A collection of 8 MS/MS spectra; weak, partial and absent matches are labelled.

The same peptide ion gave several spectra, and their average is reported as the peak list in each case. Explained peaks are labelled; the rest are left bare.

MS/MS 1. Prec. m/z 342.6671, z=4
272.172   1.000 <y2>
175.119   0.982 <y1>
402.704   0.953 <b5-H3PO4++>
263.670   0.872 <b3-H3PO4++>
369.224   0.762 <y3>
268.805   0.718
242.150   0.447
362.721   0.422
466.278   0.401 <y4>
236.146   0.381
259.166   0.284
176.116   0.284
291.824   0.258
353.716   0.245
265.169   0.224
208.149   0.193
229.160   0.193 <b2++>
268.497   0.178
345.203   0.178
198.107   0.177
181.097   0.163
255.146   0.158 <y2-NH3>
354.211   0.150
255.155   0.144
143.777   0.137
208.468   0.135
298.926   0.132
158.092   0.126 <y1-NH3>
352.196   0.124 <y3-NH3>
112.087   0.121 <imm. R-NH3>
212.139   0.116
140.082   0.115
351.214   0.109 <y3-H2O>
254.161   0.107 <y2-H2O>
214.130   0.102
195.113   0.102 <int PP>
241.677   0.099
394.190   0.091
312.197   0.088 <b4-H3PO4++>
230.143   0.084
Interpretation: [+144.1021]-RRS[+79.9663]PT[+79.9663]PPPR
Conf.: 0.99
Backbone bonds with an ion: 5 of 8; From protein: Serine/arginine repetitive matrix protein 1 (Srrm1, Q52KI8); Position in protein: 589-597; Species: Mus musculus

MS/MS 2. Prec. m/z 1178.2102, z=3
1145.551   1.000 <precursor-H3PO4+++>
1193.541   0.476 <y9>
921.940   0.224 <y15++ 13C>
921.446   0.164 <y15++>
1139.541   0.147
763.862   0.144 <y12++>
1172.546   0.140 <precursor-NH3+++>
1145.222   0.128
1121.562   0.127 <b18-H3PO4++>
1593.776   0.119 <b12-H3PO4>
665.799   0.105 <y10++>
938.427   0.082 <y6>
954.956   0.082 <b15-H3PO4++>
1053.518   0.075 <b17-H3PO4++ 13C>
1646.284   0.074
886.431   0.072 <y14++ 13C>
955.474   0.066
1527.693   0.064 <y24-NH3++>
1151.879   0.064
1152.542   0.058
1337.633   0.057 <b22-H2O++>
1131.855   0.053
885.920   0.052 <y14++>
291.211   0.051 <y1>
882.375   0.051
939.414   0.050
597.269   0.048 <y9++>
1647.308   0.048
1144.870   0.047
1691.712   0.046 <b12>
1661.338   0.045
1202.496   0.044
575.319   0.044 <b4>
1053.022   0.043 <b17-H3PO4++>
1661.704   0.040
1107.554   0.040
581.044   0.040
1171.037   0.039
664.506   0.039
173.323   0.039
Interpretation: [+144.1021]-TSELS[+79.9663]VK[+144.1021]SC[+57.0215]ESDAPFPVHPGTPEC[+57.0215]C[+57.0215]TK[+144.1021]
Conf.: 0.35
Also possible: [+144.1021]-TSELSVK[+144.1021]S[+79.9663]C[+57.0215]ESDAPFPVHPGTPEC[+57.0215]C[+57.0215]TK[+144.1021] (prob. 0.35); [+144.1021]-TSELSVK[+144.1021]SC[+57.0215]ES[+79.9663]DAPFPVHPGTPEC[+57.0215]C[+57.0215]TK[+144.1021] (prob. 0.15)
Same sequence; the site is what is uncertain.
From protein: Vitamin D-binding protein (Gc, P21614); Position in protein: 88-114; Species: Mus musculus

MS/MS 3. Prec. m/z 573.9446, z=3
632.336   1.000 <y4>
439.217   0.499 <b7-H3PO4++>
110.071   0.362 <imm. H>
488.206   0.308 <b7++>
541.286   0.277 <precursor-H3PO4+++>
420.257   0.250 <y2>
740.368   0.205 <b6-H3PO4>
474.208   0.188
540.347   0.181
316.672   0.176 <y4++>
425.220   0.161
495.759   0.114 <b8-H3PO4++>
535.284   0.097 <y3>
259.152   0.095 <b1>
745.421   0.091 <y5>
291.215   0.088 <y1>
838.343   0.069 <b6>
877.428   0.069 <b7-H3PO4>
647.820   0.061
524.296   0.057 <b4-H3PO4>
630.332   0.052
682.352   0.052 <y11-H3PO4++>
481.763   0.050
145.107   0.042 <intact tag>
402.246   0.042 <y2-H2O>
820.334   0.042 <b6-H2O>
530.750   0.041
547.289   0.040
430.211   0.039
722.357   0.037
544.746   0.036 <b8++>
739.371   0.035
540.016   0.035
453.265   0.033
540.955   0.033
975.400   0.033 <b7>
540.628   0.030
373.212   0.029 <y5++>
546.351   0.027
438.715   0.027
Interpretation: [+144.1021]-NPS[+79.9663]VSEHLPDEK[+144.1021]
Conf.: 0.95
Backbone bonds with an ion: 7 of 11; From protein: Pericentriolar material 1 protein (Pcm1, Q9R0L6); Position in protein: 382-393; Species: Mus musculus

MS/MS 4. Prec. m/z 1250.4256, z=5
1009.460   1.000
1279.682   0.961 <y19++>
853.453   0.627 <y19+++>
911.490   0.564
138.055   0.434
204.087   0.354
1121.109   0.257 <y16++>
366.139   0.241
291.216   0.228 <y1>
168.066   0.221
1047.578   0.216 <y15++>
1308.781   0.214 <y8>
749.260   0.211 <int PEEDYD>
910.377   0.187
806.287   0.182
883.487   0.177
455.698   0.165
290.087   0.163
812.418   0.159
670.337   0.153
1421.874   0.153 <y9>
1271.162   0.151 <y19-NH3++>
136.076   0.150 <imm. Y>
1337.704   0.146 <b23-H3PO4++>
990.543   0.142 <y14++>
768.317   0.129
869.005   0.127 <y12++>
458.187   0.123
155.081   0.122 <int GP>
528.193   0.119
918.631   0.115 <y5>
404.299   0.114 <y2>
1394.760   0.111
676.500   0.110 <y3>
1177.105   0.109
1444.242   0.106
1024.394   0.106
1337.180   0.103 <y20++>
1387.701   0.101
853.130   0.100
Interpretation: [+144.1021]-QGSDAAVHPLNHQGIDQS[+79.9663]PK[+144.1021]PLIIGPEEDYDPGYFNNESDIIFQDLEK[+144.1021]LK[+144.1021]
Conf.: 0.50
Also possible: [+144.1021]-QGS[+79.9663]DAAVHPLNHQGIDQSPK[+144.1021]PLIIGPEEDYDPGYFNNESDIIFQDLEK[+144.1021]LK[+144.1021] (prob. 0.30); [+144.1021]-QGSDAAVHPLNHQGIDQSPK[+144.1021]PLIIGPEEDY[+79.9663]DPGYFNNESDIIFQDLEK[+144.1021]LK[+144.1021] (prob. 0.05)
Same sequence; the site is what is uncertain.

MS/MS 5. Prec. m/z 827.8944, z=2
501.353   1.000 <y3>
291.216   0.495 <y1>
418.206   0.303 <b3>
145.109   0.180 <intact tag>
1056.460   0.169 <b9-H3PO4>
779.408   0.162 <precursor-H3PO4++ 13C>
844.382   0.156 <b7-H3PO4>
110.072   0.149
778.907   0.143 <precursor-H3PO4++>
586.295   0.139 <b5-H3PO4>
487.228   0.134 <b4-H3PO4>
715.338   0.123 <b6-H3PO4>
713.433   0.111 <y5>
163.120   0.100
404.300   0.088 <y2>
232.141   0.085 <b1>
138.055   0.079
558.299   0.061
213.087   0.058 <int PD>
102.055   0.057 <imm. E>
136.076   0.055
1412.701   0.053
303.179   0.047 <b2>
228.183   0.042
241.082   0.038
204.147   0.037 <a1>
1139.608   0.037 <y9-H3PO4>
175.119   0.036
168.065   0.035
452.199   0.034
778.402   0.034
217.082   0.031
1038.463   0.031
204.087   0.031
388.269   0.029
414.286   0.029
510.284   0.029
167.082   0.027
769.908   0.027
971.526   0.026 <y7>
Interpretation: [+144.1021]-SADS[+79.9663]VEEPDPLK[+144.1021]
Conf.: 0.99
Backbone bonds with an ion: 8 of 11; From protein: Junctional cadherin 5-associated protein (Jcad, Q5DTX6); Position in protein: 1245-1256; Species: Mus musculus

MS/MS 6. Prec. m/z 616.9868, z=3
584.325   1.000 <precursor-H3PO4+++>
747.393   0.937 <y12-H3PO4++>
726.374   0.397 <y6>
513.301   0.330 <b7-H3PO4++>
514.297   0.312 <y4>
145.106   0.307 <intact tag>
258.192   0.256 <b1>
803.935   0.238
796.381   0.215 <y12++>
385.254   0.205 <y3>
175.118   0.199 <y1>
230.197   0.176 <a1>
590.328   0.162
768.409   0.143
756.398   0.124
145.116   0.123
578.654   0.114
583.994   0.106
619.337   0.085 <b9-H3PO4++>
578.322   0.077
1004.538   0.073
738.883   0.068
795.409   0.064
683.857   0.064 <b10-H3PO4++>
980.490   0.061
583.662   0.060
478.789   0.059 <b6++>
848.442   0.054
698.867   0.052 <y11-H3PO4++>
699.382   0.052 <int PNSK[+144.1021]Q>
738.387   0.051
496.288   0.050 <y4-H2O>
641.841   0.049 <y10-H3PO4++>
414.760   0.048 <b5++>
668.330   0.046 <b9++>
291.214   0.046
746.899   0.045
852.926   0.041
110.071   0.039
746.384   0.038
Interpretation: [+144.1021]-LPNSK[+144.1021]QS[+79.9663]PDEPLR
Conf.: 0.99
Backbone bonds with an ion: 7 of 12; From protein: TAR DNA-binding protein 43 (Tardbp, Q921F2); Position in protein: 177-189; Species: Mus musculus

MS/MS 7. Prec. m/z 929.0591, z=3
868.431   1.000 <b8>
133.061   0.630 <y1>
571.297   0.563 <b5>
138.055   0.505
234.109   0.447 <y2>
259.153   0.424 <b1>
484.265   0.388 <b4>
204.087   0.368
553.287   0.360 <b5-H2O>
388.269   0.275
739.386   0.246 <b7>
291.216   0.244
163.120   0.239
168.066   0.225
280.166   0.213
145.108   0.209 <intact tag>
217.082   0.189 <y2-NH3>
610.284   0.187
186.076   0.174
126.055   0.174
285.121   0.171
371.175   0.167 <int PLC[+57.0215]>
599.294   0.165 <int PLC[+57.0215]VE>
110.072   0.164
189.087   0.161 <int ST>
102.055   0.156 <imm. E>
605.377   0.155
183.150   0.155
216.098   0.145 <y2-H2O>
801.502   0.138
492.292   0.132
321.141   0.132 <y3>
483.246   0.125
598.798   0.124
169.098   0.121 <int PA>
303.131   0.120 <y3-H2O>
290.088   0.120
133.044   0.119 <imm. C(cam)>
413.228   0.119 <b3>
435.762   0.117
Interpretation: [+144.1021]-NPGASPAEPLC[+57.0215]VENDSSS[+79.9663]LEDASTN
Conf.: 0.30
Also possible: [+144.1021]-NPGASPAEPLC[+57.0215]VENDSS[+79.9663]SLEDASTN (prob. 0.25); [+144.1021]-NPGASPAEPLC[+57.0215]VENDS[+79.9663]SSLEDASTN (prob. 0.25); [+144.1021]-NPGASPAEPLC[+57.0215]VENDSSSLEDAS[+79.9663]TN (prob. 0.05)
Same sequence; the site is what is uncertain.

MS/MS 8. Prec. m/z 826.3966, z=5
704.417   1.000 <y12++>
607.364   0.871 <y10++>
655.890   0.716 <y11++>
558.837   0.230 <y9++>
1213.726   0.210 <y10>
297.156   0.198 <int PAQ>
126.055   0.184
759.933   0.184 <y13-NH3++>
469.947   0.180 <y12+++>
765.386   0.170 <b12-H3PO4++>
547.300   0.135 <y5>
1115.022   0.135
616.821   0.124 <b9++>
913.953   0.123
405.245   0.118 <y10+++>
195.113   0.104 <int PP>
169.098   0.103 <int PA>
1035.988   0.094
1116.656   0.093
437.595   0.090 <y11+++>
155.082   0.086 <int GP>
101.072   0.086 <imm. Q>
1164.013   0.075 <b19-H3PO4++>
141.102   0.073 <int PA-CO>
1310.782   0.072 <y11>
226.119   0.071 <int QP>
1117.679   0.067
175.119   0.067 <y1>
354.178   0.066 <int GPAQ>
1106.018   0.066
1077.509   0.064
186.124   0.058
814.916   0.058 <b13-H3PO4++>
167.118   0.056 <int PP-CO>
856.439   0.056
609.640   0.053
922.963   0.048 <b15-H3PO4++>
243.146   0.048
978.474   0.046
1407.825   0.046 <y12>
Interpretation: [+144.1021]-MGRFPVREDLS[+79.9663]DVTDEDT[+79.9663]GPAQPPPPSK[+144.1021]LPGAFR
Conf.: 0.75
Also possible: [+144.1021]-MGRFPVREDLS[+79.9663]DVT[+79.9663]DEDTGPAQPPPPSK[+144.1021]LPGAFR (prob. 0.15)
Same sequence; the site is what is uncertain.
From protein: Rab-like protein 6 (Rabl6, Q5U3K5); Position in protein: 584-617; Species: Mus musculus

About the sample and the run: The origin of the sample is Mus musculus. Ions fragmented via HCD.